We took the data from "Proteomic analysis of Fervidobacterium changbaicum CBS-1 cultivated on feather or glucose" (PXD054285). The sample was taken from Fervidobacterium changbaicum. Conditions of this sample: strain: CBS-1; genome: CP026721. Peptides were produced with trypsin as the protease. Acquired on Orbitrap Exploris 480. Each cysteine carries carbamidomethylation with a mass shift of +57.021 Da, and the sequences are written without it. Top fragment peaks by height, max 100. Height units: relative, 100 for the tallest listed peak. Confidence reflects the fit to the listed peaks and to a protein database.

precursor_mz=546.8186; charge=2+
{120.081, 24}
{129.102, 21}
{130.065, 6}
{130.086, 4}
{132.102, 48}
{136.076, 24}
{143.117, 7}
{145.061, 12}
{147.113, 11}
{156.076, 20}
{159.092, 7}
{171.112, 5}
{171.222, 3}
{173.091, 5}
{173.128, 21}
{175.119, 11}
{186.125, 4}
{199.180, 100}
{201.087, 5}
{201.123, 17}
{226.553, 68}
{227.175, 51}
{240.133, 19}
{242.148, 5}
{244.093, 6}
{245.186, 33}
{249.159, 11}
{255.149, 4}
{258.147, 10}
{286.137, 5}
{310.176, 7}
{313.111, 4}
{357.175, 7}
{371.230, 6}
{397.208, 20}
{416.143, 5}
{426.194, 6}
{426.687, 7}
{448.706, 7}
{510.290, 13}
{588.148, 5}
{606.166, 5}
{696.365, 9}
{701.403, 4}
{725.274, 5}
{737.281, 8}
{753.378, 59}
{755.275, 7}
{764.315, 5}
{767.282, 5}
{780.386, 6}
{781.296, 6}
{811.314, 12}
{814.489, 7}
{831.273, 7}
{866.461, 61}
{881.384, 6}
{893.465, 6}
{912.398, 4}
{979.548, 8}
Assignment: LLIGADLSYK
Match confidence: very strong, 99%
Chemical formula: C51H85N11O15 | Theoretical neutral mass: 1091.6227 Da | Bond coverage: 7 of 9 | Species: Fervidobacterium changbaicum | Observed mass: 1091.623 Da | Order not fixed by the main ion series: G4-D6
Ion assignments:
y1-H2O	129.102
y1-NH3	130.086
imm. Y	136.076
internal IG-CO	143.117
y1	147.113
internal IG	171.112
internal LS-CO	173.128
a2	199.180
internal LS	201.123
b2	227.175
internal IGA	242.148
internal GAD	244.093
y2	310.176
internal IGAD	357.175
y3	397.208
y4	510.290
y7	753.378
y8	866.461
y9	979.548